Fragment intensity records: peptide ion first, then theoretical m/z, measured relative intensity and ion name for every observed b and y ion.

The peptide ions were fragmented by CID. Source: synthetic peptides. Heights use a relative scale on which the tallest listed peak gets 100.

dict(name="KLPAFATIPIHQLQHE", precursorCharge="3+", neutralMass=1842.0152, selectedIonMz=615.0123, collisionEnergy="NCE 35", moz=[242.186,285.119,396.193,413.178,470.287,501.262,526.262,557.345,595.358,643.846,654.321,659.388,715.930,717.380,729.429,752.899,779.959,791.379,801.425,842.513,848.488,857.967,1001.516], intensity=[4,2,4,1,2,11,3,4,3,6,2,3,2,11,12,4,4,6,100,4,17,33,15], label=["b2","y2","y6++","y3","b9++","y8++","y4","b5","b11++","y11++","y5","b12++","b13++","y12++","b7","y13++","b14++","y6","y14++","b8","b15++","y15++","y8"])

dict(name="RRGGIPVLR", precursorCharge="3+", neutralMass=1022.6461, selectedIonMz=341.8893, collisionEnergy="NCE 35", moz=[157.108,175.119,185.619,214.130,242.666,270.672,288.203,313.210,319.198,327.719,368.732,387.271,425.275,427.252,434.280,484.324,540.336,597.408,654.430,711.451,736.458], intensity=[7,39,4,19,69,25,26,1,19,7,100,26,45,8,31,66,3,2,2,3,2], label=["b2++","y1","b3++","b4++","y4++","b5++","y2","b2","b6++","y6++","b7++","y3","b8++","b4","y8++","y4","b5","y5","y6","y7","b7"])

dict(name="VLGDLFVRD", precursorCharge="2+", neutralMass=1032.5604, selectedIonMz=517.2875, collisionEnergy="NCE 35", moz=[213.160,270.181,290.146,385.208,389.214,450.769,467.753,498.292,536.283,645.361,649.367,744.429,764.394,821.415,934.499], intensity=[23,2,11,10,13,22,6,15,30,8,14,6,5,100,4], label=["b2","b3","y2","b4","y3","b8++","y8++","b5","y4","b6","y5","b7","y6","y7","y8"])

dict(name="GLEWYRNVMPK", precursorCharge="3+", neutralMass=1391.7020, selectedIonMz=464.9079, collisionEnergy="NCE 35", moz=[171.113,237.641,244.166,300.155,372.713,375.206,403.203,454.245,486.235,509.759,547.284,588.317,611.805,744.419], intensity=[11,2,2,3,4,6,6,10,2,3,25,4,100,1], label=["b2","y4++","y2","b3","y6++","y3","b6++","y7++","b4","b8++","y8++","y5","y9++","y6"])

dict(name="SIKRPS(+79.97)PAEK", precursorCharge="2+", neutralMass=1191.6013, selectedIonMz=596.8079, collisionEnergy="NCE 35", moz=[201.123,276.155,306.125,329.218,347.193,354.652,423.715,432.702,444.245,459.234,485.319,496.750,523.755,553.292,582.372,611.244,708.296,749.371,846.423,864.398,917.460,992.492,1046.503], intensity=[3,8,2,4,7,2,6,18,100,5,84,17,65,22,39,7,38,19,14,19,7,2,30], label=["b2","y2","y5++","b3","y3","y6++","b7++","y7++","y4","b8++","b4","y8++","b9++","y9++","b5","y5","y6","b6","b7","y7","b8","y8","b9"])

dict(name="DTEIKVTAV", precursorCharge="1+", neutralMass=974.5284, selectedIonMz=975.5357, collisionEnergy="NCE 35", moz=[346.124,459.209,517.334,587.304,630.419,686.372,759.461,787.420,858.457,860.509], intensity=[13,27,11,10,11,100,6,51,98,20], label=["b3","b4","y5","b5","y6","b6","y7","b7","b8","y8"])

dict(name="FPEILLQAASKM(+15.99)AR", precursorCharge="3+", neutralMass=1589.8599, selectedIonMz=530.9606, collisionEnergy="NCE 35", moz=[245.128,246.156,304.663,340.181,374.171,375.700,393.191,439.729,487.255,496.271,521.286,552.813,600.339,608.318,609.355,673.877,679.356,713.423,722.403,750.393], intensity=[11,2,2,4,8,6,4,8,6,23,4,36,4,6,34,100,4,4,43,6], label=["b2","y2","y5++","y6++","b3","y7++","y3","y8++","b4","y9++","y4","y10++","b5","y5","y11++","y12++","y6","b6","y13++","y7"])

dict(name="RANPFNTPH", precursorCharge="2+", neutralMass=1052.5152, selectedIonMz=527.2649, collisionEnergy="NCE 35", moz=[156.077,228.146,253.130,293.658,342.188,350.680,354.177,401.204,439.241,449.730,468.220,586.310,615.289,700.353,712.341,801.400,826.384,897.421,898.453], intensity=[9,1,43,1,18,2,4,17,2,3,4,13,1,27,11,100,2,2,5], label=["y1","b2","y2","b5++","b3","b6++","y3","b7++","b4","b8++","y4","b5","y5","b6","y6","b7","y7","y8","b8"])

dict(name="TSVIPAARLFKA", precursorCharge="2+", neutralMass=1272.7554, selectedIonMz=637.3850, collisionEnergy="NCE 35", moz=[218.150,288.155,365.218,401.239,437.269,478.302,493.811,528.814,543.345,569.329,586.861,592.861,705.441,776.478,796.468,873.531,909.552,986.615,1056.620,1085.683], intensity=[3,14,2,10,16,3,12,4,11,2,9,51,1,3,3,100,2,5,7,2], label=["y2","b3","y3","b4","y8++","y4","y9++","b10++","y10++","b6","y11++","b11++","y6","y7","b8","y8","b9","y9","b10","y10"])

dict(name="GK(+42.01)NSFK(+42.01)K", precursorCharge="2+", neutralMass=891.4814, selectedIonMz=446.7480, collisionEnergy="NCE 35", moz=[147.113,228.134,276.163,288.642,317.218,342.177,373.695,418.237,429.209,464.287,551.319,576.278,665.362,746.383], intensity=[12,39,1,1,10,11,1,26,30,11,25,4,100,23], label=["y1","b2","y4++","b5++","y2","b3","b6++","y6++","b4","y3","y4","b5","y5","b6"])